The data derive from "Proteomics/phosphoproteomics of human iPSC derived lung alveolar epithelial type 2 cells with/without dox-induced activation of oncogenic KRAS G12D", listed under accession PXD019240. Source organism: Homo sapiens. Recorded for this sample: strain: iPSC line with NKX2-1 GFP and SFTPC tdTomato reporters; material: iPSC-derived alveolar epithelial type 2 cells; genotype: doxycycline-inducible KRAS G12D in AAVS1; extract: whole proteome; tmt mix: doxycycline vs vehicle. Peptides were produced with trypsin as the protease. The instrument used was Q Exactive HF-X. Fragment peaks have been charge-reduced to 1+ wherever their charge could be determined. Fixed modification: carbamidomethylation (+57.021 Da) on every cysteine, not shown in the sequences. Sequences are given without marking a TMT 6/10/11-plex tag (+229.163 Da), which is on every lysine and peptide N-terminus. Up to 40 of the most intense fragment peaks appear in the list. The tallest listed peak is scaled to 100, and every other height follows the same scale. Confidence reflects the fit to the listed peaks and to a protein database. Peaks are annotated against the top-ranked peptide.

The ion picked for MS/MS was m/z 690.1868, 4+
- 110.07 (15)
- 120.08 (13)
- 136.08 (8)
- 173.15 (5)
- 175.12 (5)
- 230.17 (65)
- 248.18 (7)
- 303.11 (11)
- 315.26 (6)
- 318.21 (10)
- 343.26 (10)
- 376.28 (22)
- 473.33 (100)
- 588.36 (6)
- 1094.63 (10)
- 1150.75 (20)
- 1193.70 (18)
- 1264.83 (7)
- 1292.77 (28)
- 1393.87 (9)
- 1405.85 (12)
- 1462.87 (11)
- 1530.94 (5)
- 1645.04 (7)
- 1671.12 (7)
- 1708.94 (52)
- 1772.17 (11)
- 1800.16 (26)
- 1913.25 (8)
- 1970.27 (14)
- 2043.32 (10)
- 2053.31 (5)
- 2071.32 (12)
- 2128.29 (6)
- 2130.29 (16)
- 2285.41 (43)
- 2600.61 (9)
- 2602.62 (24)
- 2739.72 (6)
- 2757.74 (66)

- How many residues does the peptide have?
  Length: 17 residues.

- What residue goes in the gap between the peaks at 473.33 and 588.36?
  Observed difference: 115.03. Matching residue: aspartate (D). Residue mass: 115.03.

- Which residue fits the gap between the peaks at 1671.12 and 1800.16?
  The separation is 129.04, consistent with glutamate (E) at residue mass 129.04.

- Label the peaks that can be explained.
  cleaved tag 230.17
a1 315.26
b1 343.26
y1 376.28
y2 473.33
y3 588.36
b9 1671.12
a10 1772.17
b10 1800.16
b11 1913.25
b12 1970.27
a13 2043.32
b13-H2O 2053.31
b13 2071.32
b15 2285.41
precursor 2757.74

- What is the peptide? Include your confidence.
  1. IQTGLKKLTELGTVDPK: 0.99